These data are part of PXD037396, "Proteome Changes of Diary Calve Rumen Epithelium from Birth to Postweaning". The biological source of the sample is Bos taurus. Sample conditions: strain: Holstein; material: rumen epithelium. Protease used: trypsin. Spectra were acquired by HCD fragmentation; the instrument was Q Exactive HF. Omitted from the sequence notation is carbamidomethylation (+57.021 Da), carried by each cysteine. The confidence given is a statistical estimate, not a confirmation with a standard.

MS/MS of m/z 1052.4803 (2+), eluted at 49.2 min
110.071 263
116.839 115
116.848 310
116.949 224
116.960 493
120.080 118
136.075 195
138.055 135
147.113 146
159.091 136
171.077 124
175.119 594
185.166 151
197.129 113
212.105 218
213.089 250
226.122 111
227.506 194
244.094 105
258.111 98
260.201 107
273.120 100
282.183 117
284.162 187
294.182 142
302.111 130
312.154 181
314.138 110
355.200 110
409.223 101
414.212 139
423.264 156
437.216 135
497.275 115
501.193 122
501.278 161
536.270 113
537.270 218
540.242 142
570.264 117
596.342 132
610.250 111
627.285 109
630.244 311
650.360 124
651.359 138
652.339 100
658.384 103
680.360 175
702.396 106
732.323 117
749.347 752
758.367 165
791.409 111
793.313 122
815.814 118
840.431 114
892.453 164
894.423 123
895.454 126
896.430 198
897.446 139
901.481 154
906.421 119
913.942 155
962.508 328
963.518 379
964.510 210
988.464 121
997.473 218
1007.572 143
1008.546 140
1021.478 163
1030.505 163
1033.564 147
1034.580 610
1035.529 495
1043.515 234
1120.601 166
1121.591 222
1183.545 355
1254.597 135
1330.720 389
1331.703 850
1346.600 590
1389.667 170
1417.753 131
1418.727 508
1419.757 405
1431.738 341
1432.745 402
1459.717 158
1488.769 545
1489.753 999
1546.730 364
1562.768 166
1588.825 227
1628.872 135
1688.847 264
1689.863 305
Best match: GDGTGGISIYGETFPDENFK (90%)
Elemental formula: C93H134N22O34; Intensity explained: 17%; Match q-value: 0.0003; From protein: Peptidyl-prolyl cis-trans isomerase C (PPIC, Q08E11); Order taken from the database: G1-I7, S8-I9, G11-E12, P15-D16, E17-N18
Labelled peaks:
147.113 y1 +K
294.182 y2 +F
537.270 y4 +EN
749.347 y6 +PD
896.430 y7 +F
997.473 y8 +T
1183.545 y10 +GE
1346.600 y11 +Y
1546.730 y13 +SI
758.367 b9
732.323 y6-NH3
540.242 b7-H2O
627.285 b8-H2O
120.080 imm. F
136.075 imm. Y